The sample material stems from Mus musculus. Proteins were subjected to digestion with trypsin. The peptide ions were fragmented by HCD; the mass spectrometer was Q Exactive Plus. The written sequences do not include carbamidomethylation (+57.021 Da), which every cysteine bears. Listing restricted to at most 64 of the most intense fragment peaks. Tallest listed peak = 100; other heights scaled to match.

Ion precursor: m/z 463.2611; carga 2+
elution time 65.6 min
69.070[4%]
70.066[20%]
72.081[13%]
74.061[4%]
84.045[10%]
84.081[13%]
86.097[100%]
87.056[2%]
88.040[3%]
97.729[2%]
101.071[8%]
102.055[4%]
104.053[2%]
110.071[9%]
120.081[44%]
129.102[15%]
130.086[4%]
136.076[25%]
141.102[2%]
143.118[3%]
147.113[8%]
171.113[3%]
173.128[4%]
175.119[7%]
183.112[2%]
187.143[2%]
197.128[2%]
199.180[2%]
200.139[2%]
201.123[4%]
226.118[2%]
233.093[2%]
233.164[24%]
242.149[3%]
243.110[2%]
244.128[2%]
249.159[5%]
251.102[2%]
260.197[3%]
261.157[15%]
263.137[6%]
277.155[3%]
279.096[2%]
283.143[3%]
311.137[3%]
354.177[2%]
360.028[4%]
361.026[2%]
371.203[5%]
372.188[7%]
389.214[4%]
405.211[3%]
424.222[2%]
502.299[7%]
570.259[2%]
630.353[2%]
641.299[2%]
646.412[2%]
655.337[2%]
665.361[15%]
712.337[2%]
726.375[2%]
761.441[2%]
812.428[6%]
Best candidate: IFYLQNK, fairly high
Formula: C45H68N10O11
Matched intensity: 71%
Bond coverage: 6 of 6
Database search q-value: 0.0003
Protein match: Urea transporter 1 (Slc14a1, Q8VHL0)
Position in protein: 370-376
Species: Mus musculus
Measured neutral mass: 924.508 Da
Order not fixed by the main ion series: none
Matched peaks: 84.05 = Imm-Q-NH3, 84.08 = Imm-K-NH3, 86.10 = Imm-L/I, 87.06 = Imm-N, 101.07 = Imm-Q, 120.08 = Imm-F, 129.10 = y1-H2O+, 130.09 = y1-NH3+, 136.08 = Imm-Y, 147.11 = y1+, 233.16 = a2+, 242.15 = internal LQ, 243.11 = internal QN, 244.13 = y2-NH3+, 249.16 = internal YL-CO, 261.16 = b2+, 277.16 = internal YL, 283.14 = internal FY-CO, 311.14 = internal FY, 371.20 = y3-H2O+, 372.19 = y3-NH3+, 389.21 = y3+, 405.21 = internal YLQ, 424.22 = b3+, 502.30 = y4+, 665.36 = b5+, 812.43 = y6+